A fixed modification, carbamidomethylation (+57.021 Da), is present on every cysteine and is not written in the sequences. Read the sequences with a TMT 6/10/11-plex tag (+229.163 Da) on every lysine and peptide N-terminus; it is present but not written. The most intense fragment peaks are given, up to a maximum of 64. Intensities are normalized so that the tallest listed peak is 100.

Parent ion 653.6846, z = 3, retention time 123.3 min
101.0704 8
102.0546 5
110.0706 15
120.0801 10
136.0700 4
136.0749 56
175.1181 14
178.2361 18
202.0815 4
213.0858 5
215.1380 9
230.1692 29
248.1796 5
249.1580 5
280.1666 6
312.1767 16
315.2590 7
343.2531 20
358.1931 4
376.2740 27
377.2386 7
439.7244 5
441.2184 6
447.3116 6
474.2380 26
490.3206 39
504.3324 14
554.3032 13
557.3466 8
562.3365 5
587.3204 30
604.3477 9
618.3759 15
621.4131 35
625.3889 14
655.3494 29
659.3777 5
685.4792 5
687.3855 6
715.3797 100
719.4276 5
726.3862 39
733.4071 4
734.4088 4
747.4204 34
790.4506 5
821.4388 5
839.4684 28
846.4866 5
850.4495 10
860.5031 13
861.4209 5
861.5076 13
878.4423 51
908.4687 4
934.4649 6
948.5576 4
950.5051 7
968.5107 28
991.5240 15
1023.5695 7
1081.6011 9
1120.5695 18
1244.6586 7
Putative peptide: EDIQYLELATLEHR
Match probability: 99%
Mods: only the fixed ones
Error: +0.4 ppm
Bonds covered: 12 of 13
From protein: Coiled-coil domain containing 51 (CCDC51, A0ABI8ALV5)
Location: 164-177
Precursor neutral mass: 1958.032 Da
Order not shown by the fragments: E1-D2
Annotation: 175.1181 -> y1, 312.1767 -> y2, 441.2184 -> y3, 554.3032 -> y4, 655.3494 -> y5, 726.3862 -> y6, 839.4684 -> y7, 968.5107 -> y8, 1081.6011 -> y9, 1244.6586 -> y10, 474.2380 -> b2, 587.3204 -> b3, 715.3797 -> b4, 878.4423 -> b5, 991.5240 -> b6, 1120.5695 -> b7, 950.5051 -> y8-H2O, 861.4209 -> b5-NH3, 687.3855 -> a4, 850.4495 -> a5, 215.1380 -> internal TL, 101.0704 -> immonium Q, 102.0546 -> immonium E, 110.0706 -> immonium H, 136.0749 -> immonium Y, 230.1692 -> cleaved tag

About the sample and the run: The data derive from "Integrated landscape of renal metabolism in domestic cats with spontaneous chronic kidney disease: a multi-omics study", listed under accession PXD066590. The biological source of the sample is Felis catus. Sample details: material: kidney cortex. The protease used was trypsin. Mass spectrometer: Orbitrap Fusion Lumos.